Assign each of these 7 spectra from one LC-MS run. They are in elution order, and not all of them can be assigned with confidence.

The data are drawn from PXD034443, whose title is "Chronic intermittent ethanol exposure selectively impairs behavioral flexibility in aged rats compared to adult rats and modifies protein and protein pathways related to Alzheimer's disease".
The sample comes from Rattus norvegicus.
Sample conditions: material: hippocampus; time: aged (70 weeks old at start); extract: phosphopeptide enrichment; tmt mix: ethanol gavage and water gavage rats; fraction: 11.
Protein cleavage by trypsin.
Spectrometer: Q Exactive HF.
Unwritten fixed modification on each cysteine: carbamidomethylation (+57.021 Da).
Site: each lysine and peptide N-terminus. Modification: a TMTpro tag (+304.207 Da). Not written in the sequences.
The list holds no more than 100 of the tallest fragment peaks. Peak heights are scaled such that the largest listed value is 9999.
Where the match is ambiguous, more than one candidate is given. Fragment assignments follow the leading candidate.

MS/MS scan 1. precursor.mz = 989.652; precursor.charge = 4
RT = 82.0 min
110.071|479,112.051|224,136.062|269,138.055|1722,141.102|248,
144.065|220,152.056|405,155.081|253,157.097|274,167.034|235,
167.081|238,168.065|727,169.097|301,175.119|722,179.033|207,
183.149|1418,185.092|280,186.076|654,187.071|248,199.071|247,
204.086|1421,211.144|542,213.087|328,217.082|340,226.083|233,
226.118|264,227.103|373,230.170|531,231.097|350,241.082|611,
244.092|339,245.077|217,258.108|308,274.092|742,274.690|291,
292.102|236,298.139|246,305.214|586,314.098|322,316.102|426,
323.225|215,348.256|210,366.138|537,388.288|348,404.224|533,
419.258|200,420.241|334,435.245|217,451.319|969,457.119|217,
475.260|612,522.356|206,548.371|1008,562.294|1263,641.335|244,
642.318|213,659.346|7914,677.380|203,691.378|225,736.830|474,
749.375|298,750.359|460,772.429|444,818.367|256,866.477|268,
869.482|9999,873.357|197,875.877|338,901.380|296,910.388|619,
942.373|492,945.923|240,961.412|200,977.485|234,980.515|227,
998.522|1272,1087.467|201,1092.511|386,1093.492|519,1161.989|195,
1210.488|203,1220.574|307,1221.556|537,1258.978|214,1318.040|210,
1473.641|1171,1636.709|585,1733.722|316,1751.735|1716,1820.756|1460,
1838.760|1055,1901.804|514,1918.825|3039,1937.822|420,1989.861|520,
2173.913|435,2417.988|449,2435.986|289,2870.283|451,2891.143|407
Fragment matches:
* 110.071 = imm(H)
* 157.097 = int. PS-CO
* 167.081 = int. PS-H2O
* 175.119 = y1
* 183.149 = int. PL-CO
* 185.092 = int. PS
* 211.144 = int. PL
* 217.082 = int. DE-CO
* 227.103 = int. EP
* 244.092 = int. DQ
* 245.077 = int. DE
* 258.108 = int. QE
* 305.214 = whole tag
* 404.224 = y4
* 419.258 = b1
* 435.245 = y9^2
* 475.260 = y5
* 562.294 = y6
* 641.335 = y7-H2O
* 642.318 = y7-NH3
* 659.346 = y7
* 736.830 = b10^2
* 749.375 = b4
* 772.429 = y8
* 818.367 = b11^2
* 869.482 = y9
* 875.877 = b12^2
* 910.388 = b13-H3PO4^2
* 977.485 = b6
* 980.515 = y10-H2O
* 998.522 = y10
* 1092.511 = b7
* 1220.574 = b8
* 1258.978 = b19-NH3^2
* 1733.722 = b12-NH3
* 1918.825 = b14-H3PO4
* 1989.861 = b15-H3PO4
* 2435.986 = b19-H3PO4
Candidate peptides:
* NQSDLDDQHDYDS[Phospho]VASDEDT[Phospho]DQEPLPSAGATR	uncertain, 50%
* NQSDLDDQHDYDS[Phospho]VAS[Phospho]DEDTDQEPLPSAGATR	uncertain, 45%
The peaks do not settle the modification site.

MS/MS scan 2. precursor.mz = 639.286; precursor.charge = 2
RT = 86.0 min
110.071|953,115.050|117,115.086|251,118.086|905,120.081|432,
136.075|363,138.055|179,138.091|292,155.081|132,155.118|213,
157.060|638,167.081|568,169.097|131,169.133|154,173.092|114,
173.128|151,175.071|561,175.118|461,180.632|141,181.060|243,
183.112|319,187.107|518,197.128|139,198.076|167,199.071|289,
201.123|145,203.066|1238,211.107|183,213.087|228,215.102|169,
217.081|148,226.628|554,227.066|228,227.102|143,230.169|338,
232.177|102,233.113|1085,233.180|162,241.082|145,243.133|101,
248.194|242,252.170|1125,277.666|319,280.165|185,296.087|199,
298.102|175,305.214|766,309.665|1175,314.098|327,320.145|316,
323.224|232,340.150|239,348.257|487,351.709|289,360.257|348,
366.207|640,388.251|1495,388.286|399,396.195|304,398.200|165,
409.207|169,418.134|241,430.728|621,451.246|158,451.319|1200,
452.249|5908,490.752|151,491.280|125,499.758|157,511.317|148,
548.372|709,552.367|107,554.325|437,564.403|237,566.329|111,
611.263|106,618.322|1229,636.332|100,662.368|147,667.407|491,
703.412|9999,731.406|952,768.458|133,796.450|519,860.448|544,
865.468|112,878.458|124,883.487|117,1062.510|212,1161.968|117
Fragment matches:
* 118.086 = y1
* 215.102 = y2-H2O
* 233.113 = y2
* 305.214 = whole tag
* 320.145 = y3
* 452.249 = b1
* 618.322 = b3-H3PO4
* 731.406 = b4-H3PO4
* 860.448 = b5-H3PO4
* 1062.510 = b7-H3PO4
Candidate peptides:
* M[Oxidation]PS[Phospho]IESDV	secure, 98%
Order not shown by the fragments: P2-E5

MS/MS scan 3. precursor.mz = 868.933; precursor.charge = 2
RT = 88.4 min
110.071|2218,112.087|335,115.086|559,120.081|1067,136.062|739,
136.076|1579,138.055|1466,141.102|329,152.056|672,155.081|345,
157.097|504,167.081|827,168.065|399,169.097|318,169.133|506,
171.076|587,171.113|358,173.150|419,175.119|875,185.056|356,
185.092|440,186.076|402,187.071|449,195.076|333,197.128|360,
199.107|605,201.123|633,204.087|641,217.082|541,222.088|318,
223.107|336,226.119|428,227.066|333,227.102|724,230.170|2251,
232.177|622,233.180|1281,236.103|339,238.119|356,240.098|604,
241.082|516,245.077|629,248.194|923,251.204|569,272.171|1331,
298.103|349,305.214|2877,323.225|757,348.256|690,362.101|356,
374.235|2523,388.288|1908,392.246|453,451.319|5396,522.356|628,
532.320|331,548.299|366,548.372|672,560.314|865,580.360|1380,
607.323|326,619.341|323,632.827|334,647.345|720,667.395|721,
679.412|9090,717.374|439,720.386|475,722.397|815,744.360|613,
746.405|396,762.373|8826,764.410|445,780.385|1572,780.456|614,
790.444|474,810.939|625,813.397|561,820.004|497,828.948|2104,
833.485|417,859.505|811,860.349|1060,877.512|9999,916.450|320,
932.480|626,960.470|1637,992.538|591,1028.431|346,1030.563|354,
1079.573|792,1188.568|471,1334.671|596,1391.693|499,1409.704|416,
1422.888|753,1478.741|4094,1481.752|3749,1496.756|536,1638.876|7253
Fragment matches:
* 305.214 = whole tag
* 451.319 = y1
* 560.314 = b2-H3PO4
* 647.345 = b3-H3PO4
* 679.412 = y3
* 762.373 = b4-H3PO4
* 780.456 = y4
* 859.505 = y5-H2O
* 860.349 = b4
* 877.512 = y5
* 960.470 = b6-H3PO4
* 992.538 = y6
* 1079.573 = y7
* 1188.568 = b8-H3PO4
Candidate peptides:
* S[Phospho]WSDPTPMK	favoured, 75%
* SWS[Phospho]DPTPMK	outside chance, 25%
The peaks do not settle the modification site.

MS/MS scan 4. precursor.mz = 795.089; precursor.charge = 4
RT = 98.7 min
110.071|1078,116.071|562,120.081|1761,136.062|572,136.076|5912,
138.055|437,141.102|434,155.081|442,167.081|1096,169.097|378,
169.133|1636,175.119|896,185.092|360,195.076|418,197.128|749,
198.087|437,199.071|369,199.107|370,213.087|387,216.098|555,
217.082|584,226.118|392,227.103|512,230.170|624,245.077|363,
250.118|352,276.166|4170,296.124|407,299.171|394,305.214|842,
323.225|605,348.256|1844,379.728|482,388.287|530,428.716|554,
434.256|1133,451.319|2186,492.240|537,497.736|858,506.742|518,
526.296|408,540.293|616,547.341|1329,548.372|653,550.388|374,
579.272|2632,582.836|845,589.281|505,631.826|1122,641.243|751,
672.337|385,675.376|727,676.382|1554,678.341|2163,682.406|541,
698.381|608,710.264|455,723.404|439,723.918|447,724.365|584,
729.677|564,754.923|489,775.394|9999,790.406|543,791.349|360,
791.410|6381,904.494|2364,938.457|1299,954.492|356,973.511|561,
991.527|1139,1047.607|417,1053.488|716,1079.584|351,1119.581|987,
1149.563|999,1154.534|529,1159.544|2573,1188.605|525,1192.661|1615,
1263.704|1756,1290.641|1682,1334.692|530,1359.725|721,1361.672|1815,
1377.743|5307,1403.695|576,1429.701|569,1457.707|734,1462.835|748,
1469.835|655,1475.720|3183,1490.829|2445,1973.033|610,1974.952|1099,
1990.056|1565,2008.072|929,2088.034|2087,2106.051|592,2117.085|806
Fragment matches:
* 136.076 = imm(Y)
* 175.119 = y1
* 276.166 = y2
* 305.214 = whole tag
* 434.256 = b1
* 492.240 = y4
* 547.341 = b2
* 579.272 = y5
* 676.382 = b3
* 678.341 = y6
* 775.394 = y7
* 791.410 = b4
* 904.494 = b5
* 938.457 = y8
* 973.511 = b6-H2O
* 991.527 = b6
* 1053.488 = y9
* 1119.581 = b7
* 1154.534 = y10
* 1188.605 = b8-H2O
* 1403.695 = b10-H3PO4
Candidate peptides:
* EIEDLSQSQS[Phospho]PES[Phospho]ETDYPVSTDTR	favoured, 75%
* EIEDLSQS[Phospho]QSPES[Phospho]ETDYPVSTDTR	outside chance, 10%
* EIEDLSQS[Phospho]QS[Phospho]PESETDYPVSTDTR	outside chance, 10%
The peaks do not settle the modification site.

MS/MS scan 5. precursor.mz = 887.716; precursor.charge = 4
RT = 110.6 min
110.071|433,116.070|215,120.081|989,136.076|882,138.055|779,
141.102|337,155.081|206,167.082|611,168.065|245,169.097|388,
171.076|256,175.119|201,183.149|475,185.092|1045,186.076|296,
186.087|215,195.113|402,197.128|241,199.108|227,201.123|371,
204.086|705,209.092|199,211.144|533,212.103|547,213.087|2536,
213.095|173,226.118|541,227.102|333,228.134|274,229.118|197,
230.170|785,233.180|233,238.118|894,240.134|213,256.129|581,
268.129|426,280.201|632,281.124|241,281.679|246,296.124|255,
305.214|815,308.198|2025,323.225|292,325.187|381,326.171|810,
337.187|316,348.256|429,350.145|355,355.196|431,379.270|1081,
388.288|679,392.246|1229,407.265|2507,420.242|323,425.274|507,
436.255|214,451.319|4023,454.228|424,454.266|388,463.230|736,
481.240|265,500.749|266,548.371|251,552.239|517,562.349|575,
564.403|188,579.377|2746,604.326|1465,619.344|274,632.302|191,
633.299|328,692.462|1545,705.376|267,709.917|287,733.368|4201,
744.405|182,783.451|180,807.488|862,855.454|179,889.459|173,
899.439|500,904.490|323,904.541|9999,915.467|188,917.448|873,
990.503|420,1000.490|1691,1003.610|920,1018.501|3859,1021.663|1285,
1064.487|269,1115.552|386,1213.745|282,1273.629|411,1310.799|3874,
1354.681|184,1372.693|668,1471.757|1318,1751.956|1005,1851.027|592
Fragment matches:
* 155.081 = int. PG
* 167.082 = int. PS-H2O
* 183.149 = int. PI-CO
* 185.092 = int. PS
* 195.113 = int. PP
* 197.128 = int. VP
* 199.108 = int. TP
* 201.123 = int. TV
* 209.092 = int. EP-H2O
* 211.144 = int. PI
* 212.103 = int. PN
* 213.087 = int. PD
* 227.102 = int. EP
* 228.134 = int. NI
* 229.118 = int. DI
* 238.118 = int. TPG-H2O
* 256.129 = int. TPG
* 281.679 = y2-NH3^2
* 305.214 = whole tag
* 308.198 = int. PPI
* 325.187 = int. PNI
* 326.171 = int. PDI
* 355.196 = int. PGTV
* 392.246 = b1
* 407.265 = int. PPIV
* 451.319 = y1
* 454.228 = int. PDIQ
* 454.266 = int. PGTVV
* 562.349 = y2-NH3
* 579.377 = y2
* 604.326 = b3
* 619.344 = int. PPIVPD
* 692.462 = y3
* 705.376 = a4
* 733.368 = b4
* 807.488 = y4
* 889.459 = a6
* 899.439 = b6-H2O
* 904.541 = y5
* 917.448 = b6
* 990.503 = a7
* 1000.490 = b7-H2O
* 1003.610 = y6
* 1018.501 = b7
* 1115.552 = b8
* 1213.745 = y8
* 1273.629 = b10
* 1310.799 = y9
* 1354.681 = b11-H2O
* 1372.693 = b11
* 1471.757 = b12
Candidate peptides:
* SPDEPSTPGTVVSS[Phospho]PNISTPPIVPDIQK	favoured, 65%
* SPDEPSTPGTVVSSPNIS[Phospho]TPPIVPDIQK	outside chance, 15%
* SPDEPSTPGTVVSSPNIST[Phospho]PPIVPDIQK	outside chance, 10%
* SPDEPSTPGTVVS[Phospho]SPNISTPPIVPDIQK	outside chance, 10%
The peaks do not settle the modification site.

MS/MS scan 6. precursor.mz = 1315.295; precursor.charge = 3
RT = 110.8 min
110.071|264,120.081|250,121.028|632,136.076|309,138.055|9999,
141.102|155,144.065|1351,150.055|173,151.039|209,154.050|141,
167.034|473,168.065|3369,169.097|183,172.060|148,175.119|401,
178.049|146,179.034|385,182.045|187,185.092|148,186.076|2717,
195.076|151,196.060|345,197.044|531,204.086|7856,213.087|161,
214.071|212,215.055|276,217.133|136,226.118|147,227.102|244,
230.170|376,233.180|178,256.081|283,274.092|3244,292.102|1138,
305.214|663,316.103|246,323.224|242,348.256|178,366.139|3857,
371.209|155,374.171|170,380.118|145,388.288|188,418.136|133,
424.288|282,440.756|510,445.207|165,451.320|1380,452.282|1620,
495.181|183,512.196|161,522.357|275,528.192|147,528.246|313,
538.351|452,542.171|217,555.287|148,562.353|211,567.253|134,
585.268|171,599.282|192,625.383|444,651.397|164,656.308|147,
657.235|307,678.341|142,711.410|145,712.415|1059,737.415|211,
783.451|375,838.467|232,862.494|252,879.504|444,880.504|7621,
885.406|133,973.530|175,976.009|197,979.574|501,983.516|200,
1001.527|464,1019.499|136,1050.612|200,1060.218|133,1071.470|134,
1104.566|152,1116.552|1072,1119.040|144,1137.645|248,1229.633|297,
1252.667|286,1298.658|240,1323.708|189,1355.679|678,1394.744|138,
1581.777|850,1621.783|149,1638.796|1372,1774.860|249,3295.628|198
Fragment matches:
* 120.081 = imm(F)
* 136.076 = imm(Y)
* 305.214 = whole tag
* 374.171 = int. PFE
* 424.288 = a1
* 440.756 = y6^2
* 445.207 = int. PFEA
* 451.320 = y1
* 452.282 = b1
* 528.246 = int. PGPFE
* 538.351 = y2
* 599.282 = int. PGPFEA
* 625.383 = y3
* 712.415 = y4
* 737.415 = b4
* 783.451 = y5
* 838.467 = b5
* 862.494 = y6-H2O
* 880.504 = y6
* 973.530 = a6
* 979.574 = y7
* 983.516 = b6-H2O
* 1001.527 = b6
* 1050.612 = y8
* 1104.566 = y20^2
* 1116.552 = b7
* 1137.645 = y9
* 1229.633 = b8
* 1252.667 = y10
* 1298.658 = b9-H3PO4
* 1323.708 = y11
* 1355.679 = b10-H3PO4
* 1394.744 = y12
* 1581.777 = b12-H3PO4
* 1638.796 = b13-H3PO4
Candidate peptides:
* FPTSTYDLS[Phospho]GPEGPGPFEASQAADSAVPASSSK	secure, 99%
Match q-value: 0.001
Order not shown by the fragments: P2-S4, S9-G13, P14-Q21

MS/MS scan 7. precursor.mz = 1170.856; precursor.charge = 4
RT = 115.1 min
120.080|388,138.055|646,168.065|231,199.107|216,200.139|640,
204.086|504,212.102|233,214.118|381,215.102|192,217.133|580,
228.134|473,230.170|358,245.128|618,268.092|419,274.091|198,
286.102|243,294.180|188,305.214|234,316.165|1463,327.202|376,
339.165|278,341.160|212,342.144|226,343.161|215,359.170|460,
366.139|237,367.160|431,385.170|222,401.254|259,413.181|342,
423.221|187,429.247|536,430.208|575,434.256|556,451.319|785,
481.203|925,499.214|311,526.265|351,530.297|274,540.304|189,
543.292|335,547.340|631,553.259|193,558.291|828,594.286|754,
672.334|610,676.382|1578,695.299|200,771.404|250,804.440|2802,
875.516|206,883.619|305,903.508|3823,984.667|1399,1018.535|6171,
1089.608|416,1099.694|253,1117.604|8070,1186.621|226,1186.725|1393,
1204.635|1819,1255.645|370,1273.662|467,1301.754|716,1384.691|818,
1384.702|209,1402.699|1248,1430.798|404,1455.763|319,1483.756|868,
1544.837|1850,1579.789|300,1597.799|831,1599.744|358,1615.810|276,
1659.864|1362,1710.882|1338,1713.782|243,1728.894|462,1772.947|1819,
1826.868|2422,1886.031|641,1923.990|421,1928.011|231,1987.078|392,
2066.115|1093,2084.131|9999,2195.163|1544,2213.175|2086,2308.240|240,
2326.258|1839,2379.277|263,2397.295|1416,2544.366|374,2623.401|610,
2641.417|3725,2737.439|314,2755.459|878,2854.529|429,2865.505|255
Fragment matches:
* 120.080 = imm(F)
* 199.107 = int. PT
* 200.139 = int. QV-CO
* 212.102 = int. NP
* 214.118 = int. VN
* 215.102 = int. VD
* 217.133 = int. PF-CO
* 228.134 = int. QV
* 245.128 = int. PF
* 305.214 = whole tag
* 316.165 = int. PFA
* 327.202 = int. VNI
* 343.161 = int. QVD
* 359.170 = int. NPF
* 429.247 = int. PFAL
* 430.208 = int. NPFA
* 434.256 = b1
* 451.319 = y1
* 540.304 = int. PTILD
* 547.340 = b2
* 558.291 = int. PFALE
* 676.382 = b3
* 804.440 = b4
* 875.516 = a5
* 883.619 = y2
* 903.508 = b5
* 984.667 = y3
* 1018.535 = b6
* 1089.608 = a7
* 1099.694 = y4
* 1117.604 = b7
* 1186.621 = b8-H2O
* 1186.725 = y5
* 1204.635 = b8
* 1273.662 = b9-H3PO4
* 1301.754 = y6
* 1402.699 = b10-H3PO4
* 1430.798 = y7
* 1544.837 = y8
* 1599.744 = b11
* 1615.810 = b12-H3PO4
* 1659.864 = y9
* 1713.782 = b12
* 1728.894 = b13-H3PO4
* 1772.947 = y10
* 1826.868 = b13
* 1886.031 = y11
* 1987.078 = y12
* 2066.115 = y13-H2O
* 2084.131 = y13
* 2195.163 = y14-H2O
* 2213.175 = y14
* 2308.240 = y15-H2O
* 2326.258 = y15
* 2379.277 = y16-H2O
* 2397.295 = y16
* 2544.366 = y17
* 2623.401 = y18-H2O
* 2641.417 = y18
* 2737.439 = y19-H2O
* 2755.459 = y19
* 2854.529 = y20
Candidate peptides:
* ELEQVDVSS[Phospho]EVNIVNPFALEPTILDNEDSDTKK	probable, 95%
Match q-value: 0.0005
Order not shown by the fragments: S9-V11